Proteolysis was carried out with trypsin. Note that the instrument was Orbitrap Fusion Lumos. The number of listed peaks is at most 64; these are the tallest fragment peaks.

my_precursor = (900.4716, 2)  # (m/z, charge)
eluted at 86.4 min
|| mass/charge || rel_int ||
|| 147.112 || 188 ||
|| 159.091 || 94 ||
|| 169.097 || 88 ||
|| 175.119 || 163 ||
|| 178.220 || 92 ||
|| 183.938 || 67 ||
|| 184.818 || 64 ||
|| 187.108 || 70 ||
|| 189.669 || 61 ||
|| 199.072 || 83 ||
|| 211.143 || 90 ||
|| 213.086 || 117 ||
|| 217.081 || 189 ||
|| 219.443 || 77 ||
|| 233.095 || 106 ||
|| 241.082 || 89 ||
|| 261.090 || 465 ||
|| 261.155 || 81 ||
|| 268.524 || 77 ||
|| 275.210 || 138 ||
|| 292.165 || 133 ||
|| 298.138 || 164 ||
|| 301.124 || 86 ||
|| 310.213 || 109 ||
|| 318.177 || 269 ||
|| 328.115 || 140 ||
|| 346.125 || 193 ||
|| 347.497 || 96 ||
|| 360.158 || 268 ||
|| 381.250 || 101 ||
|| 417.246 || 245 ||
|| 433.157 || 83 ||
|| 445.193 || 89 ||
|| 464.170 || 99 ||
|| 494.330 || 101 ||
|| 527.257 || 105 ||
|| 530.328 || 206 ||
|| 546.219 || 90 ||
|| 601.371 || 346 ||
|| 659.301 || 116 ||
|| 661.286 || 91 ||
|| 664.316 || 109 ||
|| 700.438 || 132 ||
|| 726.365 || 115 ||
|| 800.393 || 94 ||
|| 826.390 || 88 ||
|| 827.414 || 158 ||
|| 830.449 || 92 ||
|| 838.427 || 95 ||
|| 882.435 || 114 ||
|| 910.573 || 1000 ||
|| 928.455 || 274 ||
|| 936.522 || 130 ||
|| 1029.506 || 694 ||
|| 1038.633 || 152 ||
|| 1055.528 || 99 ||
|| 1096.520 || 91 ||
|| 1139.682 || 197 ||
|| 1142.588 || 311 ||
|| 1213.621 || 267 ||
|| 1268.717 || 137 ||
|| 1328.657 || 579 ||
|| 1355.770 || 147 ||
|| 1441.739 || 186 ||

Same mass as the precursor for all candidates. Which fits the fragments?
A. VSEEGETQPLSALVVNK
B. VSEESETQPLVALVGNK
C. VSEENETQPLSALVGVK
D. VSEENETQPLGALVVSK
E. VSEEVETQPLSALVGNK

Answer B: VSEESETQPLVALVGNK. Matched b and y ions: 5 for A, 14 for B, 4 for C, 4 for D and 9 for E.

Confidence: 99%
Peak annotations:
910.573	y(9)
601.371	y(6)
318.177	y(3)
417.246	y(4)
530.328	y(5)
1139.682	y(11)
346.125	internal-SEE
147.112	y(1)
298.138	b(3)-H2O
1038.633	y(10)
1355.770	y(13)
328.115	internal-SEE-H2O
1268.717	y(12)
700.438	y(7)
310.213	internal-PLV
381.250	internal-PLVA
494.330	internal-PLVAL
445.193	b(4)
169.097	b(2)-H2O
433.157	internal-SEES
261.155	y(2)
187.108	b(2)